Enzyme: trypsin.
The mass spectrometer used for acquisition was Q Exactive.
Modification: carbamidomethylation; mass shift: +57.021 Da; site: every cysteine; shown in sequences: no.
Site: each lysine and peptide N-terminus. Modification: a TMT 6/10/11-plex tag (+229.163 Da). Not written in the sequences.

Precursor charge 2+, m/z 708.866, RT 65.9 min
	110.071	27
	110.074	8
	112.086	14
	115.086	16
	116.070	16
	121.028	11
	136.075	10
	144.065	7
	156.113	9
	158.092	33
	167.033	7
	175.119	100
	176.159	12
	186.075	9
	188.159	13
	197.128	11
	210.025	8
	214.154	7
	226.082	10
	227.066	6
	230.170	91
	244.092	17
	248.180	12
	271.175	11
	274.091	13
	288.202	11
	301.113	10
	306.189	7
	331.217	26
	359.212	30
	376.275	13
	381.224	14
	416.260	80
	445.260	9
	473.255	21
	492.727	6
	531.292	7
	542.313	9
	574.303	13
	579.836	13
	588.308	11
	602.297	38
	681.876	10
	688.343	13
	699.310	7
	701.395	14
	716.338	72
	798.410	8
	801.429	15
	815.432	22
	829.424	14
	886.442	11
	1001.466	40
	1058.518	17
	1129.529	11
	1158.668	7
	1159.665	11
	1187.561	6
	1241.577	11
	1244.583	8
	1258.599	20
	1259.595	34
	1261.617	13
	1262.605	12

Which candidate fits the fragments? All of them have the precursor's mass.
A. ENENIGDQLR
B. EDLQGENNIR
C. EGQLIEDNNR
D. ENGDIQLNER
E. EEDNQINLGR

Candidate A: ENENIGDQLR. How many b and y ions match? 16 for A, 5 for B, 3 for C, 6 for D and 3 for E.

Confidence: high
Peak labels: 175.119 = y1, 288.202 = y2, 416.260 = y3, 531.292 = y4, 588.308 = y5, 701.395 = y6, 815.432 = y7, 1058.518 = y9, 359.212 = b1, 473.255 = b2, 602.297 = b3, 716.338 = b4, 829.424 = b5, 886.442 = b6, 1001.466 = b7, 1129.529 = b8, 158.092 = y1-NH3, 271.175 = y2-NH3, 798.410 = y7-NH3, 699.310 = b4-NH3, 331.217 = a1, 445.260 = a2, 574.303 = a3, 688.343 = a4, 801.429 = a5, 226.082 = internal NE-H2O, 244.092 = internal NE, 301.113 = internal GDQ, 112.086 = Imm-R-NH3, 230.170 = intact tag